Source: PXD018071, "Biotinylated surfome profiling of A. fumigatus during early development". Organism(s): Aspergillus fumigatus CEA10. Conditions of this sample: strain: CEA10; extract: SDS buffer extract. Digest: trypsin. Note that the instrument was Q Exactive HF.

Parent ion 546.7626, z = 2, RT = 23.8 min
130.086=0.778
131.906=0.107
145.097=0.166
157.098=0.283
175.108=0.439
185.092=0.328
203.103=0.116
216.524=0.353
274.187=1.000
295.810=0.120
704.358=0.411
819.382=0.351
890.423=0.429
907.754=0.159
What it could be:
* TTADTVDDVR, probability 90%
Chemical formula: C43H73N13O20
Calculated monoisotopic mass: 1091.5095 Da
Bonds covered: 4 of 9
Protein match: Cell pattern formation-associated protein stuA (KXV57_004655, A0A229WSG2)
Measured neutral mass: 1091.511 Da
Residues the ladder does not order: T5-D8, V9-R10
Marked peaks:
a2: 175.108
b2-H2O: 185.092
b2: 203.103
y2: 274.187
y6: 704.358
y7: 819.382
y8: 890.423